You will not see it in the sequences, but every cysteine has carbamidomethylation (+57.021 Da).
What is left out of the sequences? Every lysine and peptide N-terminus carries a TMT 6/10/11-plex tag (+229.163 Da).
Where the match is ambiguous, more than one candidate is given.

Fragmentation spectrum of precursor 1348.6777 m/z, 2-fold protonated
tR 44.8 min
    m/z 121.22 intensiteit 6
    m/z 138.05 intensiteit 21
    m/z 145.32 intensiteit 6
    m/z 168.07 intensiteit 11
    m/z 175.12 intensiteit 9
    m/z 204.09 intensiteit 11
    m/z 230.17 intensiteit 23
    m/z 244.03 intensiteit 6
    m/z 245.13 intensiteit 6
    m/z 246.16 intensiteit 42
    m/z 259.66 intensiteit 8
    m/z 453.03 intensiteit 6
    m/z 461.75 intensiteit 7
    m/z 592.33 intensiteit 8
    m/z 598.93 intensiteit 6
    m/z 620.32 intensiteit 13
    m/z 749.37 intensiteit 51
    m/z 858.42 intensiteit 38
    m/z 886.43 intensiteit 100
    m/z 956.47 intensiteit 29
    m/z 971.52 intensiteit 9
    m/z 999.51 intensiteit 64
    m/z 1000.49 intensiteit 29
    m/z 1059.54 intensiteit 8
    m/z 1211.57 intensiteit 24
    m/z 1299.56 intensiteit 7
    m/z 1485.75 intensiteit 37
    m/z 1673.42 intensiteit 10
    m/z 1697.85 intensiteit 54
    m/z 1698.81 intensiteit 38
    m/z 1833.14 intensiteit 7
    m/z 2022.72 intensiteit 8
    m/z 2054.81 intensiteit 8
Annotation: y1 175.12 | intact tag 230.17 | int(PF) 245.13 | y2 246.16 | a3 592.33 | b3 620.32 | b4 749.37 | b5 886.43 | y10 956.47 | a6 971.52 | b6 999.51 | b8 1211.57 | y15 1485.75 | y17 1697.85
Best candidate: FNEEHIPDSPFVVPVASPSGDAR (prob. 90%)
Elemental formula: C118[13C]4H183N30[15N]O38
Monoisotopic mass: 2695.3445 Da
Explained intensity: 66%
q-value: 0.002
Source protein: Filamin-A (FLNA, P21333)
Location: 2311-2333
Organism: Homo sapiens
Order not fixed by the main ion series: F1-E3, P7-D8, S9-V13, P14-D21

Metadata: The sample was taken from Homo sapiens. The sample: run type: fraction series; material: synovial tissue; mixed groups: rheumatoid arthritis pools and osteoarthritis pools; extract: high pH reversed-phase peptide fraction. Enzymatic digestion was performed using trypsin. Spectra were acquired by HCD fragmentation; the instrument was Q Exactive.